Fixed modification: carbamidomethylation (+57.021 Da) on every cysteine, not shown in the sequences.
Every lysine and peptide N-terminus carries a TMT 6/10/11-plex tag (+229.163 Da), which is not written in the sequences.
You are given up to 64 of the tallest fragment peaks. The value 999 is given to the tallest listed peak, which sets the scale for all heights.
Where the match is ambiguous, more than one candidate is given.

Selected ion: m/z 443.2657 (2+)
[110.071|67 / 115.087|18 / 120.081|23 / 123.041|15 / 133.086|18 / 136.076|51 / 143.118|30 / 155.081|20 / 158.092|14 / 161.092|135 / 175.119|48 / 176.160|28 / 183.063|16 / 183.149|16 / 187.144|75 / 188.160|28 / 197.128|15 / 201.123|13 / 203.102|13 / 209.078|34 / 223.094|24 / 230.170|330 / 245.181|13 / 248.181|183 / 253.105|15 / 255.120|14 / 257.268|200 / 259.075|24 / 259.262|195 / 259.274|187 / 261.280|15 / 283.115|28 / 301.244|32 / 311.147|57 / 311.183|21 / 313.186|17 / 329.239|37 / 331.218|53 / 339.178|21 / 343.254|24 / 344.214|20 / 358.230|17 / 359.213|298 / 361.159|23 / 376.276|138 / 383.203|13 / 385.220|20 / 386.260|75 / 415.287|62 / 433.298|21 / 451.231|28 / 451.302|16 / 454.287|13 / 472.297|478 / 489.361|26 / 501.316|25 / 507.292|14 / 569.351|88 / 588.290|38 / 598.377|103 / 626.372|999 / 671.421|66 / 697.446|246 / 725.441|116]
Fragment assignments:
161.092 → y2+
359.213 → b1+
472.297 → b2+
569.351 → b3+
626.372 → b4+
725.441 → b5+
454.287 → b2-H2O+
331.218 → a1+
598.377 → a4+
697.446 → a5+
155.081 → internal PG
230.170 → tag ion
Sequence: ELPGVAA
Certainty: highly likely
Formula: C37[13C]4H69N8[15N]O12; Calculated monoisotopic mass: 884.5170 Da; Mass error: -0.2 ppm; Share of listed intensity explained: 56%; Backbone bonds with an ion: 5 of 6; From protein: Phosphoglycerate kinase (pgk, P40924); Protein positions: 384-390; Measured neutral mass: 884.517 Da

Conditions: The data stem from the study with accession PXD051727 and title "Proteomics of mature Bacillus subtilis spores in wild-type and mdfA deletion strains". This one is from Bacillus subtilis PY79. Conditions of this sample: strain: PY79; material: mature spores; extract: high pH reversed-phase peptide fraction; fraction: 2. The proteins had been digested by trypsin. Which instrument? Orbitrap Fusion.